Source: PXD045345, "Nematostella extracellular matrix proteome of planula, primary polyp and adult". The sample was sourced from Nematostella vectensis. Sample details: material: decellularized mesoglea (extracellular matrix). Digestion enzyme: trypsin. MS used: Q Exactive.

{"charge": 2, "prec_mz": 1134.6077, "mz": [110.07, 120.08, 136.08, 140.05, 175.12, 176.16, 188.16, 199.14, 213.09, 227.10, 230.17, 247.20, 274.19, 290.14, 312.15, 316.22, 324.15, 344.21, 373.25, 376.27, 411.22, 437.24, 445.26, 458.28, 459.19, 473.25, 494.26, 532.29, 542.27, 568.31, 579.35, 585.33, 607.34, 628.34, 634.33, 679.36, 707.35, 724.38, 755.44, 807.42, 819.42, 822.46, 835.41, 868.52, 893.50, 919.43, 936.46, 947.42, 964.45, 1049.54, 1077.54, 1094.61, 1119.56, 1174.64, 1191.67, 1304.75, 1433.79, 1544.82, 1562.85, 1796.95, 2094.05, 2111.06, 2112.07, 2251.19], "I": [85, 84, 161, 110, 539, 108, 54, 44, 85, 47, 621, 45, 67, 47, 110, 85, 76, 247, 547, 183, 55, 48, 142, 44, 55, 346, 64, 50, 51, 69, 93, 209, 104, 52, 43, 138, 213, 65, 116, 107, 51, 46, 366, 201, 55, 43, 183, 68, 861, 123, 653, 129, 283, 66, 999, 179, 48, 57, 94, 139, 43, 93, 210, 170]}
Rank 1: (tmt)-NESFQELPPELGLPDVVR
Estimated probability: 0.99
Modifications: a TMT 6/10/11-plex tag on the N-terminus | Elemental formula: C99[13C]4H163N24[15N]O32 | Monoisotopic mass: 2267.2001 Da | Error: +0.4 ppm | Matched intensity: 78% | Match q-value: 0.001 | Protein's organism: Nematostella vectensis | Residues whose order the peaks leave open: S3-F4, P9-E10, G12-L13, P14-D15
Peak annotations: {"120.08": "imm F", "175.12": "y1+", "199.14": "VV internal", "213.09": "PD internal", "227.10": "PE internal", "230.17": "intact tag", "274.19": "y2+", "312.15": "PDV internal", "316.22": "a1+", "324.15": "PPE internal", "344.21": "b1+", "373.25": "y3+", "411.22": "PDVV internal", "437.24": "ELPP internal", "445.26": "a2+", "473.25": "b2+", "494.26": "PPELG internal", "532.29": "a3+", "542.27": "b3-H2O+", "568.31": "y5-NH3+", "585.33": "y5+", "607.34": "PPELGL internal", "679.36": "a4+", "707.35": "b4+", "755.44": "y7+", "807.42": "a5+", "835.41": "b5+", "868.52": "y8+", "936.46": "a6+", "947.42": "b6-NH3+", "964.45": "b6+", "1049.54": "a7+", "1077.54": "b7+", "1094.61": "y10+", "1174.64": "y11-NH3+", "1191.67": "y11+", "1304.75": "y12+", "1433.79": "y13+", "1544.82": "y14-NH3+"}